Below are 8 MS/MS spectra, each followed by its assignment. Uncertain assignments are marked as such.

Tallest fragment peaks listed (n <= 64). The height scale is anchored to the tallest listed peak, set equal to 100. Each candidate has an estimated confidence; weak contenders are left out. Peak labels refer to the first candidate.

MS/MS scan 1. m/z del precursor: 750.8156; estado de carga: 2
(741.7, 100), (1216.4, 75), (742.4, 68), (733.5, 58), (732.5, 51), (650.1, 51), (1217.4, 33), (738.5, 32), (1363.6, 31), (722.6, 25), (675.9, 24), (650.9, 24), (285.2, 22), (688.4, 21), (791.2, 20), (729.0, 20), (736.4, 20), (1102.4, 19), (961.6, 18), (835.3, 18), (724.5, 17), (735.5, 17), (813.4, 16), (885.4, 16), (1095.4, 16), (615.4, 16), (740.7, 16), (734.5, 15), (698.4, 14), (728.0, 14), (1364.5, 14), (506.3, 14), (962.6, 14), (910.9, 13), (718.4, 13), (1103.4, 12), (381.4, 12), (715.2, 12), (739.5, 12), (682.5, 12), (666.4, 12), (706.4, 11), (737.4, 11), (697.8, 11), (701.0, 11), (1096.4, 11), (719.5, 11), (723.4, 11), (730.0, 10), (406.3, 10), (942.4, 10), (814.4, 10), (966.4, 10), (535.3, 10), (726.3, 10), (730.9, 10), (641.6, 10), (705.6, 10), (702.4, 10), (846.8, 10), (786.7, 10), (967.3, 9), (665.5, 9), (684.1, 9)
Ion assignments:
precursor-H2O++ 741.7
y10 1216.4
y10 isotope 1217.4
y11 1363.6
b2 285.2
y9 1102.4
b6 835.3
y7 813.4
b8 1095.4
y11 isotope 1364.5
y9 isotope 1103.4
y11++ 682.5
y6 666.4
b8 isotope 1096.4
y4 406.3
y8 942.4
y7 isotope 814.4
b7 966.4
y5 535.3
Best hit: HFNC(cam)EFMETSAK [99%]
Calculated mass: 1499.6173 Da; Matched intensity: 35%; Stretches of unproven order: T9-K12

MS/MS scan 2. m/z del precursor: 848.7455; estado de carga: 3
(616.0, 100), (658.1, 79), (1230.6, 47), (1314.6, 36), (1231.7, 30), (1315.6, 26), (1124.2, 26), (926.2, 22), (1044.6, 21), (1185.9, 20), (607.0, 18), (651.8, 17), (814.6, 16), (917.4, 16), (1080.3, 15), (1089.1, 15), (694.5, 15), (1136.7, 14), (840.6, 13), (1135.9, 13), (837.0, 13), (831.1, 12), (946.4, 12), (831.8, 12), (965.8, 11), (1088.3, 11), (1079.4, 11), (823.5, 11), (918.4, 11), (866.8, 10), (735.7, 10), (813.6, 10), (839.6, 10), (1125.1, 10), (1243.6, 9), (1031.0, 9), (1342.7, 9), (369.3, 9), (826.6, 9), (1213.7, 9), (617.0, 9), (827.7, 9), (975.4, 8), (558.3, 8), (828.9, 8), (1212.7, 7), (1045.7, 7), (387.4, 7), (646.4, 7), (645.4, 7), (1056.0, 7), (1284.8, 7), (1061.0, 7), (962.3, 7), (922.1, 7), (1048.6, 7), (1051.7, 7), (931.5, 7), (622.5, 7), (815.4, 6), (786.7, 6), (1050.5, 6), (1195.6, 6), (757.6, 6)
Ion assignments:
y11++ 616.0
b12++ 658.1
y11 1230.6
b12 1314.6
y11 isotope 1231.7
b12 isotope 1315.6
y20++ 1124.2
y16++ 926.2
b22++ 1185.9
y12++ 651.8
b15++ 814.6
y8 917.4
b7 694.5
b21++ 1135.9
b18++ 965.8
b20++ or y19-H2O++ 1079.4
b8-H2O 823.5
y8 isotope 918.4
b11 1243.6
b4 or y3-H2O 369.3
y17++ 975.4
y11-H2O 1212.7
y3 387.4
b11++ 622.5
Best hit: SPIAPEVFNC(cam)QAPDTGNMEVIVR [90%]
Calculated mass: 2543.2148 Da; Matched intensity: 59%; Stretches of unproven order: S1-I3, A4-E6, F8-Q11, P13-T15, G16-M18, E19-V20

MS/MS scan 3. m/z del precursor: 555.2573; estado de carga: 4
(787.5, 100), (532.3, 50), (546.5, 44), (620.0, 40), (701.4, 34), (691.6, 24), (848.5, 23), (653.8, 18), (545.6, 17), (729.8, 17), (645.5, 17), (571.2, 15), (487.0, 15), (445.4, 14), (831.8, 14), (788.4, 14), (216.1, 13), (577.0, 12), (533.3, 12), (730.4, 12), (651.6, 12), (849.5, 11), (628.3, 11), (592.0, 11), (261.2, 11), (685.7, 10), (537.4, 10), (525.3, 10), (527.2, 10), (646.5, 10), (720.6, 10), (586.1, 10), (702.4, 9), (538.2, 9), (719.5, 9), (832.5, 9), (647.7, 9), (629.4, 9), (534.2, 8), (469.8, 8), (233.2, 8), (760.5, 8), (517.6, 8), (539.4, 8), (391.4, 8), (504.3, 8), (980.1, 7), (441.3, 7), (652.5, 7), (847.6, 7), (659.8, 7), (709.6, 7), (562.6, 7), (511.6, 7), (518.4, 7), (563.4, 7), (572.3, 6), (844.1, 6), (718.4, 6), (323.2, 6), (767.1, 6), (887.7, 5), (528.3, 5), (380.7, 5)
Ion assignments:
b14++ 787.5
y5 532.3
b11++ 620.0
b12++ 701.4
b19+++ 691.6
b18+++ 653.8
b13++ 729.8
y6 645.5
y4 445.4
y5 isotope 533.3
y7 760.5
b18++ 980.1
b8 847.6
b10++ 562.6
b15++ 844.1
y6++ 323.2
b16++ 887.7
y7++ 380.7
Best hit: GHDDLGDHYLDYGDLSNALK [99%]
Calculated mass: 2216.9974 Da; Matched intensity: 44%; Stretches of unproven order: G1-H8, Y9-L10, N17-A18

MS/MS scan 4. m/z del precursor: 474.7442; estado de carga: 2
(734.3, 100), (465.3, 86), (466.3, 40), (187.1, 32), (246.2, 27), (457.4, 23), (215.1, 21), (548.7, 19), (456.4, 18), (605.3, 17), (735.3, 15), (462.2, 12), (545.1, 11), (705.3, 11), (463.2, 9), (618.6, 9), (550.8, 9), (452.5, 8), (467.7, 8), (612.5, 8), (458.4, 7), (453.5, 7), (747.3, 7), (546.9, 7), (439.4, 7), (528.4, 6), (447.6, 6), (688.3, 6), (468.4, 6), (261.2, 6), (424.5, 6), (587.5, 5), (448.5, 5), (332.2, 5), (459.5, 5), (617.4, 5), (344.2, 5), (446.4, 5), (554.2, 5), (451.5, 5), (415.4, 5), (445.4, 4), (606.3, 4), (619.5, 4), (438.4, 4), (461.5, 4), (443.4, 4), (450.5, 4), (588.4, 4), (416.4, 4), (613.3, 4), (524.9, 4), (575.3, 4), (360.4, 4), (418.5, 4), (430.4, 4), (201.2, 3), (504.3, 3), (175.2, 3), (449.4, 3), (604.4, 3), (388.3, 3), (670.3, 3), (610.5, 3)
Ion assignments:
y6 734.3
precursor-H2O++ 465.3
a2 187.1
b2 215.1
y5 605.3
y6 isotope 735.3
b6 688.3
y2 261.2
y3 332.2
b5 617.4
b3 344.2
y4 445.4
y5 isotope 606.3
b4 504.3
b6-H2O 670.3
Best hit: TLEC(cam)LANK [65%]; TLEC(cam)IANK [30%]
I/L variants: identical fragment masses.

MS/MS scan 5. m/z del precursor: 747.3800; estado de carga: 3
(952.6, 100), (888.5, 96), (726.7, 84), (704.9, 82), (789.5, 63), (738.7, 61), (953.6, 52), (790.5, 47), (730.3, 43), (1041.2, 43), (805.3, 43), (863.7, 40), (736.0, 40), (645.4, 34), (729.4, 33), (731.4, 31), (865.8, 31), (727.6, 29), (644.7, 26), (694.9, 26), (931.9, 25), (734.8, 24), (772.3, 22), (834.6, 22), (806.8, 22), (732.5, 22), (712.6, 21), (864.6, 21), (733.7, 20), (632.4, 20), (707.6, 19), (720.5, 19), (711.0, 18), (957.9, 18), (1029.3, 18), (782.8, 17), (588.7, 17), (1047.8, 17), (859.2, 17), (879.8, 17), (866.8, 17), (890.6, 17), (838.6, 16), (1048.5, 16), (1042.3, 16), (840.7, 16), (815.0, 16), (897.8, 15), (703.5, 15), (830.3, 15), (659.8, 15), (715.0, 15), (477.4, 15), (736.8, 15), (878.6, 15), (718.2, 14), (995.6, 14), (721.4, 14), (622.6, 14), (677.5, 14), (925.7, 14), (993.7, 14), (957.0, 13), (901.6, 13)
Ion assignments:
y8 952.6
b14++ 726.7
y7 789.5
y8 isotope 953.6
y15++ 805.3
b6 632.4
b20++ 1047.8
Best hit: AC(cam)FPGVGTAAGWLYPIGEFVK [90%]
Calculated mass: 2239.1136 Da; Matched intensity: 21%; Stretches of unproven order: A1-V6, G7-L13, P15-V20

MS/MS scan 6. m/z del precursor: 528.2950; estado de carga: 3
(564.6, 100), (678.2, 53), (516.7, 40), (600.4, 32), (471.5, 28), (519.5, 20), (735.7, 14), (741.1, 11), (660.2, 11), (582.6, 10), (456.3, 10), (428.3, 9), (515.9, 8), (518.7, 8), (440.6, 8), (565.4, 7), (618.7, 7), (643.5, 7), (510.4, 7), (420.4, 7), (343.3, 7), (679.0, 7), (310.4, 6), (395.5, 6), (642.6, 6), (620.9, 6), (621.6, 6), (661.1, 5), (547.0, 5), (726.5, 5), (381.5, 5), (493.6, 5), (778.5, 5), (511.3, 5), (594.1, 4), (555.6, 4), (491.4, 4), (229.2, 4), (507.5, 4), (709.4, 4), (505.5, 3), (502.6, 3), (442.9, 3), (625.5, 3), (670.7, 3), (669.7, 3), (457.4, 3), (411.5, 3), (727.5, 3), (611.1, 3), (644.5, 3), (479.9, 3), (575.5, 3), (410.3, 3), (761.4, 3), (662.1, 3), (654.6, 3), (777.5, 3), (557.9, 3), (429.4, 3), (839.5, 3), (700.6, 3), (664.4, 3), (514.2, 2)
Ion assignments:
y11++ 564.6
y13++ 678.2
y10++ 471.5
y14++ 735.7
b4 456.3
a4 428.3
b4 isotope 457.4
Best hit: LDNIWGTGGGIRPVK [99%]
Calculated mass: 1581.8627 Da; Matched intensity: 38%; Stretches of unproven order: N3-I4, G6-K15

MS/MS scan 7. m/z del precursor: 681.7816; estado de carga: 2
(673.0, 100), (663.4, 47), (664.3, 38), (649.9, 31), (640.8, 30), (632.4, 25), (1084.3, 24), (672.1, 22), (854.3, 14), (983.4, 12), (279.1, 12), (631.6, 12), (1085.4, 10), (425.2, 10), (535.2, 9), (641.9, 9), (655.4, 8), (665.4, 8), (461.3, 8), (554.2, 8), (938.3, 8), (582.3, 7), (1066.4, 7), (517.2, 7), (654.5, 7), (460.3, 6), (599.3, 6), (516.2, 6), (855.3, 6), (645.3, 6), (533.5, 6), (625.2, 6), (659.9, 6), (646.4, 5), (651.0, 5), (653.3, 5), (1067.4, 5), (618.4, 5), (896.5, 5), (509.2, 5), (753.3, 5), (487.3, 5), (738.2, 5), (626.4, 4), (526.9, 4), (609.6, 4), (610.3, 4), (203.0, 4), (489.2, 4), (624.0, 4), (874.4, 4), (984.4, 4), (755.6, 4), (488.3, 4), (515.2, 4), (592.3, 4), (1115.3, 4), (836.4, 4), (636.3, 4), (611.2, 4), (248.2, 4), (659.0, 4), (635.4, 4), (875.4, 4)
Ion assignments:
precursor-H2O++ 673.0
y9 1084.3
b5 672.1
b2 279.1
y9 isotope 1085.4
y9-H2O 1066.4
y4 489.2
b7 874.4
b9 1115.3
y2 248.2
Best hit: M(ox)MDYDSDIQTK [50%]; MM(ox)DYDSDIQTK [25%]; M(ox)MDDYSDIQTK [10%]

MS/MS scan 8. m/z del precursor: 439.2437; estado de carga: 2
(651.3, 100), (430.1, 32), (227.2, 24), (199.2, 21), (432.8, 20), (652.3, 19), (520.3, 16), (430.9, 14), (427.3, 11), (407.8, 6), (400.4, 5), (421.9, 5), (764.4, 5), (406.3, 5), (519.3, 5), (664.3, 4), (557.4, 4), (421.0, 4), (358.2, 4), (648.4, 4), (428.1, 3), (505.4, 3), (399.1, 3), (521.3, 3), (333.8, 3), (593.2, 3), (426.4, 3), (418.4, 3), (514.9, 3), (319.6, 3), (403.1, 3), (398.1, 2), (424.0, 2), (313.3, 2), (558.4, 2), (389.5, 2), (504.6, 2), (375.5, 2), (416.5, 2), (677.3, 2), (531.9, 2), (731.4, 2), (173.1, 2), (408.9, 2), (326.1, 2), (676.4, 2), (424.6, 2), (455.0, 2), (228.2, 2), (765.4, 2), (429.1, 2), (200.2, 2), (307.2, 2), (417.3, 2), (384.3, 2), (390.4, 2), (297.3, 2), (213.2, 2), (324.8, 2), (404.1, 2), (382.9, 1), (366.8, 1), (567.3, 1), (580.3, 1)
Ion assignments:
y6 651.3
precursor-H2O++ 430.1
b2 227.2
a2 199.2
y6 isotope 652.3
y5 520.3
b4-H2O 427.3
y7 764.4
b3 358.2
b4-H2O isotope 428.1
y5 isotope 521.3
y7 isotope 765.4
Best hit: ILMSQSAK [95%]
Calculated mass: 876.4739 Da; Matched intensity: 60%; Stretches of unproven order: S4-K8

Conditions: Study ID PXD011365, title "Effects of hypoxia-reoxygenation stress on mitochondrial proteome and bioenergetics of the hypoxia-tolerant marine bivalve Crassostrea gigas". The sample comes from Magallana gigas. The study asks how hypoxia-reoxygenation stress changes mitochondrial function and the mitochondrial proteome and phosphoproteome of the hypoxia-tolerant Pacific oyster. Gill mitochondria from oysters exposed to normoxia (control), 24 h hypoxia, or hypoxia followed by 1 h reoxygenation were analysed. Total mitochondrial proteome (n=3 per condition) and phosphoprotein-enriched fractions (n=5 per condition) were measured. Cleaved with trypsin. Fragment tolerance: 0.5 m/z.